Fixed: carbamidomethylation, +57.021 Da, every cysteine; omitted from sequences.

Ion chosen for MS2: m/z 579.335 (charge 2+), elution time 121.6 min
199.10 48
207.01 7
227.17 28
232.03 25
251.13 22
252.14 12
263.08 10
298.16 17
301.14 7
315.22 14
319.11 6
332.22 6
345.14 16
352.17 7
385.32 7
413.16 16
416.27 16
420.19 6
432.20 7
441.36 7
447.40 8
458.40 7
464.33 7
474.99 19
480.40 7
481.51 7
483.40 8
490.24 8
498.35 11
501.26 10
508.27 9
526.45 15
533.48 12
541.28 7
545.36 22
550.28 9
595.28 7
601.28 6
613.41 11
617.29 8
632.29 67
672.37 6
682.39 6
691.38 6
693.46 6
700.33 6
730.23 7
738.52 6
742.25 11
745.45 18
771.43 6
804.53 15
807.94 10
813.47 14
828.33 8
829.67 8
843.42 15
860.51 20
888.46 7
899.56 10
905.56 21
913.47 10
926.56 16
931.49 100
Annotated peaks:
232.03 y2 +GR
345.14 y3 +I
416.27 y4 +A
545.36 y5 +E
632.29 y6 +S
745.45 y7 +L
860.51 y8 +D
931.49 y9 +A
227.17 b2 +II
298.16 b3 +A
413.16 b4 +D
526.45 b5 +L
613.41 b6 +S
813.47 b8 +EA
926.56 b9 +I
843.42 y8-NH3
913.47 y9-H2O
508.27 b5-H2O
595.28 b6-H2O
199.10 a2
385.32 a4
498.35 a5
Potential peptides:
1. IIADLSEAIGR (confidence 99%)
PTMs: none; Elemental formula: C50H88N14O17; Calculated mass: 1156.6452 Da; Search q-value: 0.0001; Observed mass: 1156.655 Da; Residues the ladder does not order: G10-R11

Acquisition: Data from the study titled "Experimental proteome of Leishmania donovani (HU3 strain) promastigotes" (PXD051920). The biological material was derived from Leishmania donovani. Conditions of this sample: strain: HU3; material: promastigote cells; time: mid-logarithmic growth phase; medium: RPMI with 10% fetal bovine serum and hemin. Proteolysis was carried out with trypsin. Spectra were acquired on LTQ Orbitrap Velos. MS2 resolution: low (0.5 m/z tolerance).